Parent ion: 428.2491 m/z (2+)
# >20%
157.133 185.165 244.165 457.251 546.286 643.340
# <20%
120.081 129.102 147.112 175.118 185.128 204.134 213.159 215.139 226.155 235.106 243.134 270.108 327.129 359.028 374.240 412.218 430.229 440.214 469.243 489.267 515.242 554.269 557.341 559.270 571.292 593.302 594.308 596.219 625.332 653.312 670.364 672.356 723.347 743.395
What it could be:
1) VIPGDGIGK (prob. 99%)
Theoretical neutral mass: 854.4862 Da | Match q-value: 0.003 | Species: Schaalia odontolytica | Precursor neutral mass: 854.484 Da
Peak annotations:
ion	m/z
y(1)-H2O+	129.102
y(1)+	147.112
a(2)+	185.165
y(2)+	204.134
b(2)+	213.159
internal-PGD	270.108
internal-PGDG	327.129
y(4)+	374.240
internal-PGDGI	440.214
y(5)+	489.267
y(6)+	546.286
y(7)-H2O+	625.332
y(7)+	643.340

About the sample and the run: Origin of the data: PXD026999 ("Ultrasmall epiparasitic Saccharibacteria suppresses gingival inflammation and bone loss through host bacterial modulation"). Origin (species): Schaalia odontolytica. Experimental condition: material: cell wall; medium: brain heart infusion (BHI) broth; time: 24 h growth; extract: mutanolysin-released cell wall proteins. The peptides come from proteins digested with trypsin. Source instrument: Orbitrap Fusion.